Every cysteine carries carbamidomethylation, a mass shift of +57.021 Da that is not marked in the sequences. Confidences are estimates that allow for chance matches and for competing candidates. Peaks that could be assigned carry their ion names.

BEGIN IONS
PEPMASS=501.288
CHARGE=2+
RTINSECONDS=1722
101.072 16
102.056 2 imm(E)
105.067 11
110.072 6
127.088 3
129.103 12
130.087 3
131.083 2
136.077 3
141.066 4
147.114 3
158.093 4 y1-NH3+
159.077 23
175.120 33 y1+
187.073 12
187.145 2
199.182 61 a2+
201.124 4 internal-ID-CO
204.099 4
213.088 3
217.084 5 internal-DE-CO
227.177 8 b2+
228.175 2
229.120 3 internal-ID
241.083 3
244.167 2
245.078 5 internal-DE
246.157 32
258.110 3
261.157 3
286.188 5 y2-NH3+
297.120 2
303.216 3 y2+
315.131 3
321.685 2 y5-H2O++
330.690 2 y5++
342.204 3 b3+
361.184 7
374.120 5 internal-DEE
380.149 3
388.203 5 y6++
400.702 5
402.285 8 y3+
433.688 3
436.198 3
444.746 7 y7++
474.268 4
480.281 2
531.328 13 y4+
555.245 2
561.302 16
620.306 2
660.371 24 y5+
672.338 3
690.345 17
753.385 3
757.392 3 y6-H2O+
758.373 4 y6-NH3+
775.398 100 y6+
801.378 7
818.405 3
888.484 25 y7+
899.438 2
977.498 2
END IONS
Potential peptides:
1) IIDEEVKR (99%)
Molecular formula: C43H76N12O15
Theoretical neutral mass: 1000.5553 Da
Bonds covered: 7 of 7
Protein: AAA family ATPase (AFG3, Q5AJC2)
Residues: 698-705
Taxon: Candida albicans
Measured neutral mass: 1000.561 Da
Order not fixed by the main ion series: none

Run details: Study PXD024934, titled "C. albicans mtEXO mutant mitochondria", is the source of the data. Sample source (organism): Candida albicans. Conditions of this sample: material: isolated mitochondria; extract: FASP trypsin digest. Proteins were proteolysed with trypsin. Instrument = LTQ Orbitrap Elite; fragmentation = HCD.